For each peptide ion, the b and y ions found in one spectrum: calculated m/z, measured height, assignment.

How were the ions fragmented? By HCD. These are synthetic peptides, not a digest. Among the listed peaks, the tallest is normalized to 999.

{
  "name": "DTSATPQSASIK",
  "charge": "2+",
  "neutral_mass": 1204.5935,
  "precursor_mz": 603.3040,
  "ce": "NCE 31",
  "Mz": [147.113,217.082,260.197,304.114,347.229,365.708,375.151,416.232,418.266,476.199,505.298,573.251,633.357,730.409,831.457,902.494,989.526],
  "y": [50,184,19,41,66,173,56,59,41,82,113,4,51,999,339,150,214],
  "assignment": ["y1","b2","y2","b3","y3","y7^2","b4","y8^2","y4","b5","y5","b6","y6","y7","y8","y9","y10"]
}

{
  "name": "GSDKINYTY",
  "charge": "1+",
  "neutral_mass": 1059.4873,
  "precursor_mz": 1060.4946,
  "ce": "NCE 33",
  "Mz": [260.088,283.129,388.183,446.192,501.267,615.310,778.373,801.414,879.421],
  "y": [32,50,346,16,999,363,300,46,122],
  "assignment": ["b3","y2","b4","y3","b5","b6","b7","y6","b8"]
}

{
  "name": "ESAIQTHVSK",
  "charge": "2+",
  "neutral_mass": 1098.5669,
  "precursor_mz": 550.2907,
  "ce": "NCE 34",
  "Mz": [147.113,217.082,234.145,288.119,333.213,350.193,384.188,401.203,406.735,442.253,470.272,485.769,571.320,699.378,767.368,812.462,866.437,883.500,953.469,970.532],
  "y": [226,128,458,328,233,73,33,40,238,187,330,151,705,999,48,415,54,301,43,80],
  "assignment": ["y1","b2","y2","b3","y3","y6^2","b7^2","b4","y7^2","y8^2","y4","y9^2","y5","y6","b7","y7","b8","y8","b9","y9"]
}

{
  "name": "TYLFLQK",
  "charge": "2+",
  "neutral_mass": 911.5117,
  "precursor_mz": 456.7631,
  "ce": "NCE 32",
  "Mz": [147.113,265.118,275.171,324.708,378.202,388.255,406.239,525.271,535.324,638.355,648.408,811.471],
  "y": [113,480,363,6,68,426,8,11,527,3,999,124],
  "assignment": ["y1","b2","y2","y5^2","b3","y3","y6^2","b4","y4","b5","y5","y6"]
}

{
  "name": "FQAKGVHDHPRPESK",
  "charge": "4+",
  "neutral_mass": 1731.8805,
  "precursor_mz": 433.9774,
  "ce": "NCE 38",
  "Mz": [147.113,234.145,276.134,347.171,357.201,368.184,420.214,425.223,425.730,460.240,462.913,483.244,551.773,601.307,616.341,629.818,693.865,713.394,850.453,965.480,1102.539],
  "y": [184,320,183,30,134,121,39,40,297,194,62,83,292,93,60,453,92,999,391,180,49],
  "assignment": ["y1","y2","b2","b3","y6^2","y9^3","y11^3","b11^3","y7^2","y4","y12^3","y8^2","y9^2","y10^2","y5","y11^2","y12^2","y6","y7","y8","y9"]
}